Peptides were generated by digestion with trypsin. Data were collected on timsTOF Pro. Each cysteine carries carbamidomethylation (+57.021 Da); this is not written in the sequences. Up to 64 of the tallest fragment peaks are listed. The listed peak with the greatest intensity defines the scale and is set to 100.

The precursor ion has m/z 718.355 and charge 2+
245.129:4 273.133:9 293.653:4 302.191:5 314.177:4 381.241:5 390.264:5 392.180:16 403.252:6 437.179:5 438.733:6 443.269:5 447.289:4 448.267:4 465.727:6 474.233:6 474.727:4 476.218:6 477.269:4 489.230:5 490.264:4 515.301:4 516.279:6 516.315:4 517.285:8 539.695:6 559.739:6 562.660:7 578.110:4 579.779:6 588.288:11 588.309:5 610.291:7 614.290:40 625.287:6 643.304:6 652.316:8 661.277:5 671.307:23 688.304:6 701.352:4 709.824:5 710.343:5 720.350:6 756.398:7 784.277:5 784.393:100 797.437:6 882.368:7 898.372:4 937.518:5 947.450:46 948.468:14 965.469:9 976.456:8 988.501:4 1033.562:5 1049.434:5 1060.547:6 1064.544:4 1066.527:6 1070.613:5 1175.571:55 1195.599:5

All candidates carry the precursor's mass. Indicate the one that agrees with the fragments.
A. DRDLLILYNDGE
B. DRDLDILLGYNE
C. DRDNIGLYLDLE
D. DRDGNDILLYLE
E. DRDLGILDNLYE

DRDNIGLYLDLE, candidate C.

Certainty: 0.99
Annotated peaks:
652.316 y5
614.290 b5
671.307 b6
784.393 b7
947.450 b8
474.233 b8++
1060.547 b9
1175.571 b10
588.288 b10++
465.727 b8-NH3++
579.779 b10-NH3++
756.398 a7
392.180 YLD internal